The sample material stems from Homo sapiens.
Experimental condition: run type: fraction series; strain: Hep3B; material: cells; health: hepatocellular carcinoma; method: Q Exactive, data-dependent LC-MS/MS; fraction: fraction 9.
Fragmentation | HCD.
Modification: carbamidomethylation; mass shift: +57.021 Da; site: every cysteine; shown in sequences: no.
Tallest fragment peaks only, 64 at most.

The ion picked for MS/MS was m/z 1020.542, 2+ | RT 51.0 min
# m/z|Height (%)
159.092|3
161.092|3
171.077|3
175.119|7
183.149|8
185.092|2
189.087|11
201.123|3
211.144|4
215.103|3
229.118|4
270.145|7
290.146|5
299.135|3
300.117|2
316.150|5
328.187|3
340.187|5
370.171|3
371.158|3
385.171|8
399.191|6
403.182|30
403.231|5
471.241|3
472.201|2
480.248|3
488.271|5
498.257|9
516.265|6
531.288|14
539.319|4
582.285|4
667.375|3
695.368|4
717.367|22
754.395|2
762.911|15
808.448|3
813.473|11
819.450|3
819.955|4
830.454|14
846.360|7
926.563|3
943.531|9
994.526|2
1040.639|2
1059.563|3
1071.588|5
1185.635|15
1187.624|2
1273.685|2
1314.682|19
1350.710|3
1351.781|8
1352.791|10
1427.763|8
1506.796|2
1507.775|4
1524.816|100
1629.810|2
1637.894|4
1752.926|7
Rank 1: STVDLPIENQLLWQIDR, 0.99
Mods: none
Elemental formula: C91H146N24O29
Share of listed intensity explained: 81%
Cleavages seen: 15 of 16
Protein match: Heat shock 70 kDa protein 4 (HSPA4, P34932)
Residues: 575-591
Annotated peaks:
y12 1524.82
b4 403.18
y5 717.37
y10 1314.68
y9 1185.64
y12^2 762.91
y4 531.29
y6 830.45
b2 189.09
y7 943.53
b5-H2O 498.26
y11 1427.76
b4-H2O 385.17
internal LP-CO 183.15
b3-H2O 270.15
y14 1752.93
y1 175.12
b5 516.27
a5 488.27
y2 290.15
y3 403.23
y8 1071.59
internal TVD 316.15
internal PIE 340.19
y13^2 iso1 819.96
y13 1637.89
internal LP 211.14
internal DL 229.12
internal PIENQL 695.37
internal PIENQ 582.29
y13^2 819.45
internal TV 201.12
W immonium 159.09
a2 161.09
b2-H2O 171.08
internal VD 215.10
internal VDL 328.19
y12-H2O 1506.80
y12-NH3^2 754.40